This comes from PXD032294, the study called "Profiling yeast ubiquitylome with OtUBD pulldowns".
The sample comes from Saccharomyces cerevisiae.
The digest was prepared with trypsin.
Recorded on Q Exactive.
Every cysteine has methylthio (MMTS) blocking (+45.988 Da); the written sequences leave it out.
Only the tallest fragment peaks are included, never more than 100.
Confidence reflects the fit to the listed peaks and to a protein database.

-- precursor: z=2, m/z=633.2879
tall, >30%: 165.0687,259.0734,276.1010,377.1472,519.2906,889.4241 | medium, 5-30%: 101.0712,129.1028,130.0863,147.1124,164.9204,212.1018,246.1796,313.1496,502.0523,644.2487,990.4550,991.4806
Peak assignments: Imm-Q at 101.0712 | y1-H2O at 129.1028 | y1-NH3 at 130.0863 | y1 at 147.1124 | b2-CH4SO at 212.1018 | y2 at 246.1796 | b2-NH3 at 259.0734 | b2 at 276.1010 | b3-CH4SO at 313.1496 | b3 at 377.1472 | int PSENTD at 644.2487 | y8 at 889.4241
Best hit: M[Oxidation]QTPSENTDVK
ID confidence: fairly high, 90%
Alternatives: none close
PTMs: oxidation on M1
Mass error: +0.6 ppm
Explained intensity: 72%
Backbone bonds with an ion: 4 of 10
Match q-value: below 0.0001
Precursor neutral mass: 1264.561 Da